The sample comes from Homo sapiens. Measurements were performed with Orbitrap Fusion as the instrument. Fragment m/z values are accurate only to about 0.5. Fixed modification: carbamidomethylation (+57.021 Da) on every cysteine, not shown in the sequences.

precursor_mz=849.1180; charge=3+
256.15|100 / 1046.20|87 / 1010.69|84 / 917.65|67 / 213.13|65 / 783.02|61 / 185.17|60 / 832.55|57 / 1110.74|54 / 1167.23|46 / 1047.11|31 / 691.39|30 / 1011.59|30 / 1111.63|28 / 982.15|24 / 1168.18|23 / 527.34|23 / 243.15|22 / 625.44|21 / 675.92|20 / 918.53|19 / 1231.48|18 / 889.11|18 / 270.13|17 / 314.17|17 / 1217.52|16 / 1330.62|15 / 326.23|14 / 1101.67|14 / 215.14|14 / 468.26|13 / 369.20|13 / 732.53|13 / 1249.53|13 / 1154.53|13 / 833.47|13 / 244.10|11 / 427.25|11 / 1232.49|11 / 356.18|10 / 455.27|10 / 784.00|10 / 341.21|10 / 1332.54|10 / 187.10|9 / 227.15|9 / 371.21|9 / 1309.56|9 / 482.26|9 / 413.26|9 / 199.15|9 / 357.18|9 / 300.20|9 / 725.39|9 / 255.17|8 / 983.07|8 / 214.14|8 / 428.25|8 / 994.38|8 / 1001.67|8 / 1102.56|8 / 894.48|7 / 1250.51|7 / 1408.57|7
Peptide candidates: {"VLLEAGEGLVTITPTTGSDGR(+10.01)PDAR(+10.01)": "99%"}
Mods: a heavy SILAC label on R21 and a heavy SILAC label on R25
Formula: C95[13C]12H181N23[15N]8O39
Intensity explained: 64%
From protein: Dipeptidyl peptidase 3 (DPP3, Q9NY33)
Stretches of unproven order: V1-L2, P14-D19, G20-R21
What each peak is:
m/z 256.15: y2
m/z 1046.20: y21^2
m/z 1010.69: y20^2
m/z 917.65: y18^2
m/z 213.13: b2
m/z 783.02: y15^2
m/z 185.17: y1
m/z 832.55: y16^2
m/z 1110.74: y22^2
m/z 1167.23: y23^2
m/z 691.39: y6
m/z 982.15: y19^2
m/z 625.44: y12^2
m/z 675.92: y13^2
m/z 889.11: y17^2
m/z 326.23: b3
m/z 1101.67: y22-H2O^2
m/z 468.26: y4
m/z 732.53: y14^2
m/z 1249.53: y12
m/z 427.25: a4
m/z 455.27: b4
m/z 371.21: y3
m/z 1001.67: y20-H2O^2
m/z 1250.51: y12 13C